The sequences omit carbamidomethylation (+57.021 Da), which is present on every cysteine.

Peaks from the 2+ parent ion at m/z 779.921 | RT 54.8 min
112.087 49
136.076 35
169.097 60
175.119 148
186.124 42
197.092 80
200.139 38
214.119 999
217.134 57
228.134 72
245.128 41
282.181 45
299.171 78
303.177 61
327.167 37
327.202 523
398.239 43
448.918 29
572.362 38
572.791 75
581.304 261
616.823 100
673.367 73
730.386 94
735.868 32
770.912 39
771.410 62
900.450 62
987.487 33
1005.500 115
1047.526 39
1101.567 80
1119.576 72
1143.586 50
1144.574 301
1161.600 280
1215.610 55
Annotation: y1 = 175.119 | y2 = 303.177 | y4 = 572.362 | y9 = 1161.600 | y9++ = 581.304 | y10++ = 616.823 | y11++ = 673.367 | y12++ = 730.386 | b2 = 214.119 | b3 = 327.202 | b4 = 398.239 | y7-NH3 = 900.450 | y8-NH3 = 1047.526 | y9-H2O = 1143.586 | y9-NH3 = 1144.574 | y9-NH3++ = 572.791 | y10-NH3 = 1215.610 | b2-NH3 = 197.092 | a2 = 186.124 | p-H2O++ = 770.912 | p-NH3++ = 771.410 | int AP = 169.097 | int NL-CO = 200.139 | int PF-CO = 217.134 | int NL = 228.134 | int PF = 245.128 | int LAP = 282.181 | int NLA = 299.171 | imm(R-NH3) = 112.087
Candidate: VNLAPFSEELRQR, 0.99
Mods: none; Chemical formula: C68H111N21O21; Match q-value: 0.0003; Source protein: Apolipoprotein A-I (APOA1, A0A9L0RR06); Taxon: Equus caballus; Order taken from the database: P5-E9, L10-R11

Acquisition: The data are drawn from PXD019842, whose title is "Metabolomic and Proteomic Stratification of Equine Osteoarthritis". In terms of species, the sample is from Equus caballus. Experimental condition: material: synovial fluid; extract: ProteoMiner depleted. The protein sample was treated with trypsin for digestion. Note that the instrument was Q Exactive.